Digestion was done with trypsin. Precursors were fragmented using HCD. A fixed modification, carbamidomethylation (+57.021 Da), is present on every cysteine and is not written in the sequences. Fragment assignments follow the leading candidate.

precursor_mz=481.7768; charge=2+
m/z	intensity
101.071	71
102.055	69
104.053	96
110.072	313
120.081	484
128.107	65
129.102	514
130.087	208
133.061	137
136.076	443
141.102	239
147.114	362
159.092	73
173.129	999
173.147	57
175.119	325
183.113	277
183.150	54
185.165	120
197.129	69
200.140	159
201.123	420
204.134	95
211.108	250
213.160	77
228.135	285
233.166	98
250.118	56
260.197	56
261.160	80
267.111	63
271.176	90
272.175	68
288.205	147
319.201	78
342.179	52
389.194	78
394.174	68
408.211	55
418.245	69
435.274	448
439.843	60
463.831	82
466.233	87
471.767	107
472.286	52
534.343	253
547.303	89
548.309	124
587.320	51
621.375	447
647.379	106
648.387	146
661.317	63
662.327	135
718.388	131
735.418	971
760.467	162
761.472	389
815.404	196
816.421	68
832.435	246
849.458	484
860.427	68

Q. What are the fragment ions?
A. y6 at 735.418; imm(F) at 120.081; y7 at 849.458; y3 at 435.274; y5 at 621.375; y1 at 175.119; b2 at 228.135; y4 at 534.343; b2-NH3 at 211.108; y7-NH3 at 832.435; a2 at 200.140; y2 at 288.205; y6-NH3 at 718.388; y2-NH3 at 271.176; y3-NH3 at 418.245; b3 at 342.179

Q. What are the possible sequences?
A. LNNSVFLR
Estimated confidence: firm, 99%

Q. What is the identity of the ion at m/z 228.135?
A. m/z: 228.135 | Ion: b2 | Description: the first 2 residues (LN), charge 1+